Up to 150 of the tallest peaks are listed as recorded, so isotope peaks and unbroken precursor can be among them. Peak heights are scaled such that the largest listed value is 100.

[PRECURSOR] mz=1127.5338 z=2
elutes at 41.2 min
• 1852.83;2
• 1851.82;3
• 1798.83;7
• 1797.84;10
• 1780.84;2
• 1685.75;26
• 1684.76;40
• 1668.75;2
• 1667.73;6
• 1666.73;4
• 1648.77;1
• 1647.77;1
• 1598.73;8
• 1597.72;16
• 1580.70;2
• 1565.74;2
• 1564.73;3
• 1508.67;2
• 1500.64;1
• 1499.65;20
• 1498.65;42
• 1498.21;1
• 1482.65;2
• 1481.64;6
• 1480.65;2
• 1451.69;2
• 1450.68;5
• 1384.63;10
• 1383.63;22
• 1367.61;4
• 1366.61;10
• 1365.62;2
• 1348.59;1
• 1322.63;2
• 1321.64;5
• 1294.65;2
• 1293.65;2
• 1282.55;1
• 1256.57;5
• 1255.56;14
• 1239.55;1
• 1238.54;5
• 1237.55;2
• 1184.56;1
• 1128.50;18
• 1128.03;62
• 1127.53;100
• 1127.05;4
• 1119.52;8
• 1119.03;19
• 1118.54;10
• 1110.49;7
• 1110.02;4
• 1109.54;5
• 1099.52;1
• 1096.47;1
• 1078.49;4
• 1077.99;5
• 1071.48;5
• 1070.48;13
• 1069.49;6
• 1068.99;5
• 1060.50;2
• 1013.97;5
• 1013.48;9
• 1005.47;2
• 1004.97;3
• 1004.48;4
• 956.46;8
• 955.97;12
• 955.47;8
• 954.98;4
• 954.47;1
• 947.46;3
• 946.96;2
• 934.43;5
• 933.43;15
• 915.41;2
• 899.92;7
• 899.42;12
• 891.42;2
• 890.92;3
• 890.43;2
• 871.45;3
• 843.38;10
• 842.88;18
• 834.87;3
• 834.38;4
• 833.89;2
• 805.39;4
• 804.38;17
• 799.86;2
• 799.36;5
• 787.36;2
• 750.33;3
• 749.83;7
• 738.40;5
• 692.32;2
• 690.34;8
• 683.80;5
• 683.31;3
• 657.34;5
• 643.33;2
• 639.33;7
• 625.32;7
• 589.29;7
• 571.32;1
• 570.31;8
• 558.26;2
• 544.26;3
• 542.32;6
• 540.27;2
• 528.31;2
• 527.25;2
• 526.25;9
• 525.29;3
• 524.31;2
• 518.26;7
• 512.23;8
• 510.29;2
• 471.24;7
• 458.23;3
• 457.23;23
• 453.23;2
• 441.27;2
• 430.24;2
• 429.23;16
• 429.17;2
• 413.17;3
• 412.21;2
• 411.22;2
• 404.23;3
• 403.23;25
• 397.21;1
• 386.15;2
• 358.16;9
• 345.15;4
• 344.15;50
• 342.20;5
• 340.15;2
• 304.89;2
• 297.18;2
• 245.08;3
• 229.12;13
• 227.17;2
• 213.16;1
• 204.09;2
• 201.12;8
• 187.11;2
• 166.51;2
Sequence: VEDLLSVDQQGHENTADREV
Estimated probability: 99%
PTMs: none | Molecular formula: C92H148N28O38 | Monoisotopic mass: 2253.0509 Da | Mass error: +0.9 ppm | Explained intensity: 85% | Backbone bonds with an ion: 18 of 19 | Precursor neutral mass: 2253.053 Da
Peak annotations:
* 187.11 = int(SV)
* 201.12 = a2
* 227.17 = int(LL)
* 229.12 = b2
* 245.08 = int(ED)
* 340.15 = int(EDL-H2O)
* 342.20 = int(DLL)
* 344.15 = b3
* 345.15 = b3+i
* 358.16 = int(EDL)
* 403.23 = y3
* 404.23 = y3+i
* 429.17 = int(DQQG)
* 429.23 = a4
* 457.23 = b4
* 458.23 = b4+i
* 471.24 = int(EDLL)
* 518.26 = y4
* 542.32 = a5
* 570.31 = b5
* 571.32 = b5+i
* 589.29 = y5
* 639.33 = b6-H2O
* 657.34 = b6
* 683.31 = y12-H2O^2
* 683.80 = y12-NH3^2
* 690.34 = y6
* 692.32 = y12^2
* 738.40 = b7-H2O
* 749.83 = y13^2
* 750.33 = y13^2+i
* 787.36 = y7-NH3
* 799.36 = y14^2
* 799.86 = y14^2+i
* 804.38 = y7
* 805.39 = y7+i
* 834.38 = y15-NH3^2
* 834.87 = y15-NH3^2+i
* 842.88 = y15^2
* 843.38 = y15^2+i
* 890.43 = y16-H2O^2
* 890.92 = y16-H2O^2+i
* 891.42 = y16-H2O^2+2i
* 899.42 = y16^2
* 899.92 = y16^2+i
* 915.41 = y8-H2O
* 933.43 = y8
* 934.43 = y8+i
* 946.96 = y17-H2O^2
* 947.46 = y17-NH3^2
* 955.97 = y17^2
* 956.46 = y17^2+i
* 1004.48 = b18^2
* 1004.97 = b18^2+i
* 1005.47 = b18^2+2i
* 1013.48 = y18^2
* 1068.99 = b19^2
* 1069.49 = b19^2+i
* 1070.48 = y9
* 1077.99 = y19^2
* 1078.49 = y19^2+i
* 1109.54 = b10-H2O
* 1110.49 = y10-NH3
* 1119.03 = parent-NH3^2
* 1119.52 = parent-NH3^2+i
* 1127.53 = parent^2
* 1128.03 = parent^2+i
* 1237.55 = y11-H2O
* 1238.54 = y11-NH3
* 1239.55 = y11-NH3+i
* 1255.56 = y11
* 1256.57 = y11+i
* 1293.65 = a12
* 1294.65 = a12+i
* 1321.64 = b12
* 1365.62 = y12-H2O
* 1366.61 = y12-NH3
* 1367.61 = y12-NH3+i
* 1383.63 = y12
* 1384.63 = y12+i
* 1450.68 = b13
* 1480.65 = y13-H2O
* 1481.64 = y13-NH3
* 1482.65 = y13-NH3+i
* 1498.65 = y13
* 1499.65 = y13+i
* 1500.64 = y13+2i
* 1564.73 = b14
* 1565.74 = b14+i
* 1580.70 = y14-NH3
* 1597.72 = y14
* 1598.73 = y14+i
* 1647.77 = b15-H2O
* 1648.77 = b15-H2O+i
* 1666.73 = y15-H2O
* 1667.73 = y15-NH3
* 1668.75 = y15-NH3+i
* 1684.76 = y15
* 1685.75 = y15+i
* 1797.84 = y16
* 1851.82 = b17
* 1852.83 = b17+i

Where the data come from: The sample was prepared from Hermetia illucens. The study looks for antimicrobial peptides that black soldier fly larvae make when challenged with the sulfate-reducing bacterium Desulfovibrio vulgaris. Fifth-instar larvae injected with D. vulgaris were compared with untreated control larvae by peptidomics, and upregulated peptides were screened as antimicrobial candidates. Sample conditions: material: whole larvae; time: fifth-instar larvae, 24 h after challenge; treatment: untreated control; extract: 8 M urea lysate, ultrafiltration filtrate (peptides). Proteolytic digestion was not part of the sample preparation. Mass spectrometer Q Exactive HF-X, fragmentation HCD.